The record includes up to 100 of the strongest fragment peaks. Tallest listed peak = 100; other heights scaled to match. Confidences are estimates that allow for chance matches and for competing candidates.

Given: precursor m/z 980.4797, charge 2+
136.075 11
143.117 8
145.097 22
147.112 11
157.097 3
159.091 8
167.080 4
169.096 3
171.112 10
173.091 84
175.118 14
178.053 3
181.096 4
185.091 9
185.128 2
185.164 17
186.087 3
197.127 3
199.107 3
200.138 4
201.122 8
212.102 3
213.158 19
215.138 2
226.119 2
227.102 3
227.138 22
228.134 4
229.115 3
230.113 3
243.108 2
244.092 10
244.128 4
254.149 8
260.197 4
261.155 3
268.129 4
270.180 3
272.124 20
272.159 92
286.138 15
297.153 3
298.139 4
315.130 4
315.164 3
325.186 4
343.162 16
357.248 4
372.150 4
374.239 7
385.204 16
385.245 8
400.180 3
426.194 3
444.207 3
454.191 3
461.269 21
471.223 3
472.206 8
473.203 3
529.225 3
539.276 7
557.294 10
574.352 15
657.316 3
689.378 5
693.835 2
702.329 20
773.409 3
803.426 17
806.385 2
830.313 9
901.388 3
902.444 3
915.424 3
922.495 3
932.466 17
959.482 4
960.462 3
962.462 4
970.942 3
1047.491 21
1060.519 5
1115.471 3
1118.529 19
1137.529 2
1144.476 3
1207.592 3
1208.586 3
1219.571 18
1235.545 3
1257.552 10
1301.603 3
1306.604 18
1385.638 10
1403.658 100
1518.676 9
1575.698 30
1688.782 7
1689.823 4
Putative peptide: TAVLGDPSTADENDLSNLK - confident, 99%
Mods: none
Monoisotopic mass: 1958.9433 Da
Mass error: +0.8 ppm
Bond coverage: 17 of 18
Protein match: Protein YIPF (PHATRDRAFT_44631, B7FUR2)
Location: 178-196
Measured neutral mass: 1958.945 Da
Residues the ladder does not order: T1-A2
Assignments: [(1403.658, "y13"), (272.159, "b3"), (173.091, "b2"), (1575.698, "y15"), (145.097, "a2"), (461.269, "y4"), (1047.491, "y9"), (702.329, "y13^2"), (1118.529, "y10"), (213.158, "VL internal"), (1219.571, "y11"), (1306.604, "y12"), (803.426, "y7"), (932.466, "y8"), (185.164, "VL-CO internal"), (343.162, "NDL internal"), (385.204, "VLGD internal"), (574.352, "y5"), (286.138, "LGD internal"), (147.112, "y1"), (171.112, "AV internal"), (557.294, "b6"), (1385.638, "y13-H2O"), (244.092, "EN internal"), (185.091, "PS internal"), (1518.676, "y14"), (143.117, "AV-CO internal"), (385.245, "b4"), (254.149, "b3-H2O"), (201.122, "LS internal"), (1688.782, "y16"), (374.239, "y3"), (539.276, "b6-H2O"), (689.378, "y6"), (228.134, "NL internal"), (357.248, "a4"), (200.138, "NL-CO internal"), (260.197, "y2"), (167.080, "PS-H2O internal"), (297.153, "LSN-H2O internal"), (270.180, "VLG internal"), (229.115, "DL internal"), (315.164, "LSN internal"), (157.097, "PS-CO internal")]

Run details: Sample origin: Phaeodactylum tricornutum. Sample conditions: material: cells. The digestion used trypsin. These spectra were measured on Q Exactive Plus.